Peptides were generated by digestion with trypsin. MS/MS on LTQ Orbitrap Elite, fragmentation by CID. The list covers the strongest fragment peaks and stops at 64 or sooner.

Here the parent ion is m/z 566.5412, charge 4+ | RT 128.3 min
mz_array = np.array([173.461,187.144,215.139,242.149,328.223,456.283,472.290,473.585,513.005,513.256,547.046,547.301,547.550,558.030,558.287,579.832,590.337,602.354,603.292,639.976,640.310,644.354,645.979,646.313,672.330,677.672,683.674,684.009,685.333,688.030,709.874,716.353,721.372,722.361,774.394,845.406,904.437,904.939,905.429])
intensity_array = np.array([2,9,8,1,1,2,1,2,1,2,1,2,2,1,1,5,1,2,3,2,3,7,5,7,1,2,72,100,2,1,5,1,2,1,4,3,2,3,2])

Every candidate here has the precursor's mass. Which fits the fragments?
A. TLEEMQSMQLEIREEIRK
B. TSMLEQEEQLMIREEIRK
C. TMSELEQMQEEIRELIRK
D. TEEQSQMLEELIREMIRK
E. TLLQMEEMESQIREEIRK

E = TLLQMEEMESQIREEIRK.

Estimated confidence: 0.99
Explained peaks: {"187.144": "a2", "215.139": "b2", "242.149": "int(LQ)", "328.223": "b3", "456.283": "b4", "472.290": "y7++", "473.585": "y11+++", "513.005": "y16++++", "513.256": "y16++++ isotope", "579.832": "y9++", "603.292": "y14+++", "644.354": "y10++", "645.979": "y15+++", "646.313": "y15+++ isotope", "683.674": "y16+++", "684.009": "y16+++ isotope", "709.874": "y11++", "721.372": "y17+++", "774.394": "y12++", "845.406": "b7", "904.437": "y14++", "904.939": "y14++ isotope"}